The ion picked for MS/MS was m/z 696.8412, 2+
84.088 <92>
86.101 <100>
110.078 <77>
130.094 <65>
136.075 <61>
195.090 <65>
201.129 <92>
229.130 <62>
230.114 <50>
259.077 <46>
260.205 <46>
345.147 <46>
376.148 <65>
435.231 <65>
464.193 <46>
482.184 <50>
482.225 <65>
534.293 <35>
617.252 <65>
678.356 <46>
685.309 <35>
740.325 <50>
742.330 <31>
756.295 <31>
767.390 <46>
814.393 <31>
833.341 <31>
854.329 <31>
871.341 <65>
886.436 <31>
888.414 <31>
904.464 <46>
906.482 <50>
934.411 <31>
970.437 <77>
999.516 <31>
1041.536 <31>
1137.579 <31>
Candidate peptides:
1) VEM[Oxidation]IHTQDYIK | strong, 90%
Modifications: oxidation on M3; Elemental formula: C61H97N15O20S; Matched intensity: 18%; From protein: Phosphate acyltransferase (plsX, O24993); Measured neutral mass: 1391.668 Da
Labelled peaks: imm Y = 136.075, b3 = 376.148, y6 = 767.390, y7-H2O = 886.436, y7 = 904.464, b8 = 970.437, y8-H2O = 999.516

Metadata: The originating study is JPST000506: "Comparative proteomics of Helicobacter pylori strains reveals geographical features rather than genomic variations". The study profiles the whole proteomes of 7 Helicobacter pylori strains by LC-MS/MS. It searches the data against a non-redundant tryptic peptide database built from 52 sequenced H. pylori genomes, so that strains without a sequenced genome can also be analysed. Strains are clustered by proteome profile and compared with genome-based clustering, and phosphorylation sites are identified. Experimental condition: organism: Helicobacter pylori. Digestion enzyme: trypsin.